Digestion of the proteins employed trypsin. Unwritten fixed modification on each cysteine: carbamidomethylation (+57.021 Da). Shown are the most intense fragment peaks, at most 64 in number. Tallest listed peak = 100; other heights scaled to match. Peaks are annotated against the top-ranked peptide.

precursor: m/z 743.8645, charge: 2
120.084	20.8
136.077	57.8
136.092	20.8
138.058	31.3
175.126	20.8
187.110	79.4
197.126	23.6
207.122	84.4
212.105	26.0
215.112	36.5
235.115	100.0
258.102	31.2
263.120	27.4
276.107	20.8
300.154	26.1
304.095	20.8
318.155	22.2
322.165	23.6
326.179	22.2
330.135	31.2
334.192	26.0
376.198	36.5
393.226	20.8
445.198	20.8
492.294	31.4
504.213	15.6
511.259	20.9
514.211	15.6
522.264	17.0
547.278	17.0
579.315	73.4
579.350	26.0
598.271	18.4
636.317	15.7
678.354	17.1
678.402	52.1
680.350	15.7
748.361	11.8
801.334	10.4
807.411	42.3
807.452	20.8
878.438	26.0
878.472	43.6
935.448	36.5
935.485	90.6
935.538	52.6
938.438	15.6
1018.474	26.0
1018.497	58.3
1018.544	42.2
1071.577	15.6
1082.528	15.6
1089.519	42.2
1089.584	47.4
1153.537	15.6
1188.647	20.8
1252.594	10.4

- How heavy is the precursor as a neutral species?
  M = (m/z − 1.00728) × 2 = 1485.714 Da.

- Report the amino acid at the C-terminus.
  R, arginine.

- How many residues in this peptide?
  14 residues.

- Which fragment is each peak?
  393.226 is y3, 492.294 is y4, 579.315 is y5, 678.402 is y6, 807.452 is y7, 878.472 is y8, 935.485 is y9, 1082.528 is y10, 1153.537 is y11, 1252.594 is y12, 235.115 is b2, 376.198 is y3-NH3, 1018.544 is y10-CH4SO, 1188.647 is y12-CH4SO, 300.154 is int. AEV, 120.084 is Imm-F, 136.077 is Imm-Y

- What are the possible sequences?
  #1 YAVAM[+15.9949]GAEVSVFAR, probability 99%